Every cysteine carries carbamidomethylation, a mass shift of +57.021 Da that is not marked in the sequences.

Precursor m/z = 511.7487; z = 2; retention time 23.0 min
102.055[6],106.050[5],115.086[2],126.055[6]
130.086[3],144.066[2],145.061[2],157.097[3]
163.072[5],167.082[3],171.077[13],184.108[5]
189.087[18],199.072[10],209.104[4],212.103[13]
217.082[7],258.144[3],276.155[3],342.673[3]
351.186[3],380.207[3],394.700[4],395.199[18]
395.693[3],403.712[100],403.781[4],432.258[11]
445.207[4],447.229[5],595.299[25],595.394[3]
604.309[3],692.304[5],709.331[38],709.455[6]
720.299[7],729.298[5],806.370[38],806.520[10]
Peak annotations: 102.055 [a1], 106.050 [y1], 145.061 [y2-H2O], 163.072 [y2], 184.108 [internal PN-CO], 189.087 [a2], 199.072 [b2-H2O], 212.103 [internal PN], 217.082 [b2], 258.144 [y3-H2O], 276.155 [y3], 395.199 [y7-NH3^2], 395.693 [y7-NH3^2+i], 403.712 [y7^2], 432.258 [y4], 447.229 [y8^2]
Interpretation: ESPNYRLGS (high)
Chemical formula: C43H67N13O16
Calculated monoisotopic mass: 1021.4829 Da
Precursor error: -0.0 ppm
Explained intensity: 52%
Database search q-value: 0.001
Taxon: Escherichia coli
Precursor neutral mass: 1021.483 Da
Stretches of unproven order: P3-Y5

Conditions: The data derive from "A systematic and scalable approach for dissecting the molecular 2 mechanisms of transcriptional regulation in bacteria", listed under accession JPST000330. The material is from Escherichia coli. The protein sample was treated with trypsin for digestion. Data were collected with HCD fragmentation on LTQ Orbitrap Elite.